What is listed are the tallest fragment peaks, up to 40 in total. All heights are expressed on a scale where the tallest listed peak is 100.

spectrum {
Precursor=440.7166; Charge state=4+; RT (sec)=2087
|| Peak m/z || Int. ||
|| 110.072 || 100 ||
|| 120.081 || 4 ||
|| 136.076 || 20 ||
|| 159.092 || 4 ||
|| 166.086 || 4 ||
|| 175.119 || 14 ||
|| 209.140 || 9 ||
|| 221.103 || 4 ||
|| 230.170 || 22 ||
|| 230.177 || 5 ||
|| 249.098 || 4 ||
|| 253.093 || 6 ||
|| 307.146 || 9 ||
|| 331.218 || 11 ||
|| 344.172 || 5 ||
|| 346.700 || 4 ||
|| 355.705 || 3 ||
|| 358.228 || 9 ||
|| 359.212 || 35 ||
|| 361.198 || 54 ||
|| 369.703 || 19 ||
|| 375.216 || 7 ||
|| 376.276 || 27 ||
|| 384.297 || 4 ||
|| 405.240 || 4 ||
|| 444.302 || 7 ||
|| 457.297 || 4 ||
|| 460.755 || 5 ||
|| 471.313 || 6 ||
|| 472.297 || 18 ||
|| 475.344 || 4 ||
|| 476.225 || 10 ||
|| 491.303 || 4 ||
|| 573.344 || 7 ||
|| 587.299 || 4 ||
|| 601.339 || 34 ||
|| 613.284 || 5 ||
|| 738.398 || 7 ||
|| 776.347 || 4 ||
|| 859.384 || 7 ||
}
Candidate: [+229.1629]-EIEHVM[+15.9949]YHDWR (99%)
PTMs: a TMT 6/10/11-plex tag on the N-terminus and oxidation on M6
Cleavages seen: 9 of 10
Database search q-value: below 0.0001
Observed mass: 1758.837 Da
Explained peaks:
ion	m/z
immonium H	110.072
immonium Y	136.076
immonium W	159.092
y1	175.119
intact tag	230.170
internal-HD	253.093
y4^2+	307.146
a1	331.218
y2-NH3	344.172
b1	359.212
y2	361.198
b4^2+	369.703
a2	444.302
b2	472.297
y3	476.225
a3	573.344
b3	601.339
y4	613.284
b4	738.398
y5	776.347
y6-CH4SO	859.384

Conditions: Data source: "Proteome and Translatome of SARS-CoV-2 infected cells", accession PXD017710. Sampled organism(s): Homo sapiens. The sample: run type: fraction series; material: cells; fraction: 3. For digestion, trypsin was used. These are HCD spectra acquired on Q Exactive HF.